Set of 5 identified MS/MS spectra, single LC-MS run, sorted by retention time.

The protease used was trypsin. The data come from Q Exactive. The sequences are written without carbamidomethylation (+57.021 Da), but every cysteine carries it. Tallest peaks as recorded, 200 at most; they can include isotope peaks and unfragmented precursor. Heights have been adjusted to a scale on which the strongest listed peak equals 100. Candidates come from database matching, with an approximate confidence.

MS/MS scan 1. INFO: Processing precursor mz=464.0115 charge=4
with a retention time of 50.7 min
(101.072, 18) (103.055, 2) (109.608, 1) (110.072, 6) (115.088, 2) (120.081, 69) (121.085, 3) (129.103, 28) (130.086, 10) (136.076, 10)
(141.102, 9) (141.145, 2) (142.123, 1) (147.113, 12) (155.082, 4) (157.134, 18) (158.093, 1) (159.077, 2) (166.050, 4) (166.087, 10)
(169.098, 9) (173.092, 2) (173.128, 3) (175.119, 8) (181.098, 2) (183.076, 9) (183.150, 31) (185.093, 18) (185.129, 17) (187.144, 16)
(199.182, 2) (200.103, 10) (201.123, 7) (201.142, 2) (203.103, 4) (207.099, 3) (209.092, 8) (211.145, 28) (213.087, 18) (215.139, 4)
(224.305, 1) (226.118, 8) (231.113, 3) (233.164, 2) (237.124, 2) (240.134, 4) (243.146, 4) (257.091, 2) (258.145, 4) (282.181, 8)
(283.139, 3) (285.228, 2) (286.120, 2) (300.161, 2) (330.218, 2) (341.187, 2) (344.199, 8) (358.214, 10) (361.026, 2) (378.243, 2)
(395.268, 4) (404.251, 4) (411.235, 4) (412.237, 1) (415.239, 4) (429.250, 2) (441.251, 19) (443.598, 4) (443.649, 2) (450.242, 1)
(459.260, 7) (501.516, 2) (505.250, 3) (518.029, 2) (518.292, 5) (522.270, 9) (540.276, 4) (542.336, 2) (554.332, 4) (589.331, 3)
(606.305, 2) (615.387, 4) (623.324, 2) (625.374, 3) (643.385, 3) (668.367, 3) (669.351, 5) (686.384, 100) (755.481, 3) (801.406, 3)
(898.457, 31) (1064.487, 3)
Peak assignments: immonium Q 101.072, immonium F 120.081, immonium F isotope 121.085, y1-H2O 129.103, y1-NH3 130.086, AP-CO internal 141.102, y1 147.113, a2 157.134, AP internal 169.098, PL-CO internal 183.150, PD-CO internal 185.093, b2 185.129, TI-CO internal 187.144, AQ internal 200.103, PL internal 211.145, PD internal 213.087, TI internal 215.139, QP internal 226.118, NK internal 243.146, y2-H2O 258.145, b3 282.181, PAN internal 283.139, y8 3+ 300.161, PLF internal 358.214, b4 395.268, y3 404.251, PANK internal 411.235, PANK internal isotope 412.237, APLF internal 429.250, PLFT internal 459.260, y9-NH3 2+ 505.250, y4 518.292, y10-H2O 2+ 540.276, b5 542.336, y5 589.331, a6 615.387, b6-H2O 625.374, b6 643.385, y6-H2O 668.367, y6-NH3 669.351, y6 686.384, y7 801.406, y8 898.457
Leading candidate: LAPLFTIAQPDPANKEK [firm]
Theoretical neutral mass: 1852.0094 Da | Neutral mass: 1852.017 Da | Residues the ladder does not order: L1-A2, I7-Q9, K15-E16

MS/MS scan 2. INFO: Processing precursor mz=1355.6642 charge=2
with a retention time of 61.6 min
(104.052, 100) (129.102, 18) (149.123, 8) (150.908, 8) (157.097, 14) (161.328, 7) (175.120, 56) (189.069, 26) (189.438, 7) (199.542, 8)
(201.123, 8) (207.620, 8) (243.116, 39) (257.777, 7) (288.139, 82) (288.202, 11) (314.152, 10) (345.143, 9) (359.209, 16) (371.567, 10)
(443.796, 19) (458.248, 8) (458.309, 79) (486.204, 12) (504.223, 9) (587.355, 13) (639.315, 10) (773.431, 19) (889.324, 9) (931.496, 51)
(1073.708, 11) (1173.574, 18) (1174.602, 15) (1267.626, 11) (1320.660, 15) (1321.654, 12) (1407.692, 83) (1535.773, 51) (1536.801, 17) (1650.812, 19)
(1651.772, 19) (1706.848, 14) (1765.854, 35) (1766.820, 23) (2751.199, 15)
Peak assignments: immonium M 104.052, a2 129.102, b2 157.097, y1 175.120, GM internal 189.069, VT internal 201.123, b3 288.139, y2 288.202, TDAG internal 345.143, y4 458.309, y5 587.355, y6 773.431, y8 931.496, y11 1320.660, y11 isotope 1321.654, y12 1407.692, y13 1535.773, y14 1650.812, b16 1651.772, y15 1765.854
Leading candidate: VGMVTDAGTIDDKSFNQGTWEGIIR [firm]
Theoretical neutral mass: 2709.3068 Da | Neutral mass: 2709.314 Da | Residues the ladder does not order: V1-G2, V4-I10, F15-N16, G18-T19, G22-I23

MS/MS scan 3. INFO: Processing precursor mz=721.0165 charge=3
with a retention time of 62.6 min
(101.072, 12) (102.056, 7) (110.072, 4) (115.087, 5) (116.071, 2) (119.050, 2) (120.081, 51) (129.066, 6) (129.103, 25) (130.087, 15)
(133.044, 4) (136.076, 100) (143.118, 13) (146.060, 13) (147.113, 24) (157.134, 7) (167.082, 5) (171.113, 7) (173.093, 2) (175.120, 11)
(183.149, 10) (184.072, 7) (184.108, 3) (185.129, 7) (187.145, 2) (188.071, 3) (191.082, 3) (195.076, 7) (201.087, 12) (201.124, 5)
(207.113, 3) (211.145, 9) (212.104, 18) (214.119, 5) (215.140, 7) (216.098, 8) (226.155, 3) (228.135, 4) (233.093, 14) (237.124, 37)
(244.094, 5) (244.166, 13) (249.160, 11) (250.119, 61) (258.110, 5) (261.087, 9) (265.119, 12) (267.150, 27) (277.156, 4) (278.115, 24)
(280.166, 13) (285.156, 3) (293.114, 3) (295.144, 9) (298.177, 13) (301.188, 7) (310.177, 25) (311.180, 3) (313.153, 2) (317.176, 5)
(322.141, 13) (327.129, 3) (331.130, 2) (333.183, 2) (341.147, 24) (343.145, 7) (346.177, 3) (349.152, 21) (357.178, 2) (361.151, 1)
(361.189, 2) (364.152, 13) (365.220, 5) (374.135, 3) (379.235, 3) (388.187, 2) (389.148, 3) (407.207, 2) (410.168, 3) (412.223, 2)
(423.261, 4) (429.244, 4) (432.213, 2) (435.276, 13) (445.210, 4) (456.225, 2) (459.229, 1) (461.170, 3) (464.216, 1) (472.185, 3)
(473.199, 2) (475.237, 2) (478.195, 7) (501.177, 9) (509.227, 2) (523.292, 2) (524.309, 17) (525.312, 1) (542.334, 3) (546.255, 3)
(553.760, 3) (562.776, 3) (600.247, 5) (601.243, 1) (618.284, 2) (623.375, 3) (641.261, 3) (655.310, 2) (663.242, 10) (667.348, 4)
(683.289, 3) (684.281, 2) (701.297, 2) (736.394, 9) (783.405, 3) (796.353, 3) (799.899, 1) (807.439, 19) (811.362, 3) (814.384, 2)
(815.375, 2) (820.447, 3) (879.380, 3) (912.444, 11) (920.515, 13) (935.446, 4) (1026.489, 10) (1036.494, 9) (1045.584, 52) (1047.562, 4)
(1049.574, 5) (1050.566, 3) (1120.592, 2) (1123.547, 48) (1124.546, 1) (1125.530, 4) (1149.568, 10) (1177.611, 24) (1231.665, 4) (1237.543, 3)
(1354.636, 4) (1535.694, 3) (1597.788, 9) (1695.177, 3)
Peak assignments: immonium E 102.056, y1-H2O 129.103, y1-NH3 130.087, immonium C(cam) 133.044, immonium Y 136.076, y1 147.113, a2 250.119, b2-NH3 261.087, b2 278.115, GLN internal 285.156, y2 310.177, y2 isotope 311.180, PNE internal 341.147, b3 349.152, YAE internal 364.152, ECV internal 389.148, y3 423.261, b4-NH3 461.170, b4 478.195, PNEC internal 501.177, y4 524.309, y4 isotope 525.312, y9-NH3 2+ 553.760, PNECV internal 600.247, y5 623.375, b5 641.261, PNECVT internal 701.297, y6 783.405, b7 811.362, y7 912.444, y8 1026.489, y9 1123.547, y9 isotope 1124.546
Leading candidate: NYAEYLGLNPNECVTLYK [firm]
Theoretical neutral mass: 2160.0198 Da | Neutral mass: 2160.028 Da | Residues the ladder does not order: N1-Y2, L6-G7, L8-N9

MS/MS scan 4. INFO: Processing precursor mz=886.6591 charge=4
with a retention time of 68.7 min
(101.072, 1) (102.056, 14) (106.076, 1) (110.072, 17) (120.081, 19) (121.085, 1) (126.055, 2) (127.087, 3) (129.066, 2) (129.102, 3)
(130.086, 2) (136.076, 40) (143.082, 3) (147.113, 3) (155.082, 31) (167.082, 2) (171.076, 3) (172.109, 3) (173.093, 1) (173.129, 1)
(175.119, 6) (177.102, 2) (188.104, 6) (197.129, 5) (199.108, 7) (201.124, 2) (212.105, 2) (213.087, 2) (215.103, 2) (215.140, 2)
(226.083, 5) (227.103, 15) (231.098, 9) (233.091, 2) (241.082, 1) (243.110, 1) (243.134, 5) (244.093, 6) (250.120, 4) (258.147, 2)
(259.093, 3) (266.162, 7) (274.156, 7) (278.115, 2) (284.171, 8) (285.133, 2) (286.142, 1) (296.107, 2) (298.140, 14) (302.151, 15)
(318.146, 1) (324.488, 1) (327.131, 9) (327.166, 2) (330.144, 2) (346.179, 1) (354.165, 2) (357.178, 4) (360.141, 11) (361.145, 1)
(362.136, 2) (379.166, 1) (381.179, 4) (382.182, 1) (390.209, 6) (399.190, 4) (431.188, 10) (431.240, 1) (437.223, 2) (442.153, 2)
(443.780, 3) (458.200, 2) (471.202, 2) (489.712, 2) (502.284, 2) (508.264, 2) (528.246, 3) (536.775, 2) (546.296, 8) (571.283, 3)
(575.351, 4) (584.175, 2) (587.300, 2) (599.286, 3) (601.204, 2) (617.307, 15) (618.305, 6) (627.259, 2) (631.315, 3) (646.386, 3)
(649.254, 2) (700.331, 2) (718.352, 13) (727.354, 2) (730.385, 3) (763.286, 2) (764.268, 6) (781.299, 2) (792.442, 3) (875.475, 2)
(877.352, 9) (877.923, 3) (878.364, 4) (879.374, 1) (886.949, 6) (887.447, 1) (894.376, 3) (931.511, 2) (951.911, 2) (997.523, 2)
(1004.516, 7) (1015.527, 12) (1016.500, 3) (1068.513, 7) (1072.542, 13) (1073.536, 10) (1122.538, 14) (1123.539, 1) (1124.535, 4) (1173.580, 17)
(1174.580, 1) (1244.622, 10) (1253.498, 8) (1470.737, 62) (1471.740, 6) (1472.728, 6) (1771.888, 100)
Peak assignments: immonium Q 101.072, immonium E 102.056, immonium H 110.072, immonium F 120.081, immonium F isotope 121.085, PG-CO internal 127.087, y1-H2O 129.102, y1-NH3 130.086, immonium Y 136.076, y1 147.113, PG internal 155.082, AT internal 173.093, SL-CO internal 173.129, a2 188.104, IT-H2O internal 197.129, PE-CO internal 199.108, SL internal 201.124, TE-H2O internal 213.087, IT internal 215.140, EN-H2O internal 226.083, PE internal 227.103, TE internal 231.098, EE-H2O internal 241.082, GGQ internal 243.110, y4-NH3 2+ 243.134, EN internal 244.093, NY-CO internal 250.120, EE internal 259.093, y2-H2O 266.162, NY internal 278.115, y2 284.171, FH internal 285.133, PEA internal 298.140, PGF internal 302.151, YPG internal 318.146, ATGP internal 327.166, b4 330.144, IEN internal 357.178, TEE internal 360.141, TEE internal isotope 361.145, PEAT internal 399.190, y3 431.240, b5 458.200, y4 502.284, y9 2+ 508.264, PGFPE internal 528.246, y10 2+ 536.775, y11 2+ 587.300, PGFPEA internal 599.286, b6-NH3 601.204, y5 631.315, y6-H2O 700.331, y6 718.352, y14-NH3 2+ 727.354, b7-H2O 763.286, b7-NH3 764.268, b7 781.299, b8-NH3 877.352, y17-NH3 2+ 877.923, b8 894.376, y9-H2O 997.523, y9 1015.527, y10 1072.542, y10 isotope 1073.536, y11 1173.580, y11 isotope 1174.580, y12 1244.622, b11 1253.498, y14 1470.737, y14 isotope 1471.740, y17 1771.888
Leading candidate: NTGGQCYITEEIENYPGFPEATGPSLSEAFHK [firm]
Theoretical neutral mass: 3542.5936 Da | Neutral mass: 3542.607 Da | Residues the ladder does not order: N1-G4, C6-Y7, T9-E11, I12-Y15, P16-F18, P19-E20, P24-L26

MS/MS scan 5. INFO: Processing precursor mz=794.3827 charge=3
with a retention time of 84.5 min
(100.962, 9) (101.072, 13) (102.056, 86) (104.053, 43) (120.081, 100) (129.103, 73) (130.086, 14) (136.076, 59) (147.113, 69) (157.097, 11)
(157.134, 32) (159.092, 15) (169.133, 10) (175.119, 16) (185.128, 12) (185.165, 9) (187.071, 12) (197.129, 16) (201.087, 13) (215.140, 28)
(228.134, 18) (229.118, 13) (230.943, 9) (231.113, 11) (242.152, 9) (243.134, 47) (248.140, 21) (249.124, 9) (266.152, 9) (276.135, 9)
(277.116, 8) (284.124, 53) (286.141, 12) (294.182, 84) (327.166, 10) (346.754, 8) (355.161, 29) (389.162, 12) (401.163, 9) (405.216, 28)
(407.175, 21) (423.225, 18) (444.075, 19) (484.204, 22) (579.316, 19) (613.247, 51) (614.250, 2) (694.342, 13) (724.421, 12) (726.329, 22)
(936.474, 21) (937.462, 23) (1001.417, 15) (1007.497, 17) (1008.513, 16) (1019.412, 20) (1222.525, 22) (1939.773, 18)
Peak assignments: a1 101.072, immonium E 102.056, immonium M 104.053, immonium F 120.081, y1-H2O 129.103, y1-NH3 130.086, y1 147.113, a2 248.140, b2 276.135, PAD internal 284.124, GVE internal 286.141, y2 294.182, PADA internal 355.161, b3-H2O 389.162, y3-H2O 405.216, b3 407.175, y3 423.225, PADAE internal 484.204, y5 579.316, PADAEE internal 613.247, PADAEE internal isotope 614.250, y6 694.342, y8 936.474, y9 1007.497, b9 1019.412
Leading candidate: QFMPADAEELELALEDGVEFK [firm]
Theoretical neutral mass: 2380.1144 Da | Neutral mass: 2380.126 Da | Residues the ladder does not order: Q1-F2, P4-E9, L10-L12, L14-E15, G17-V18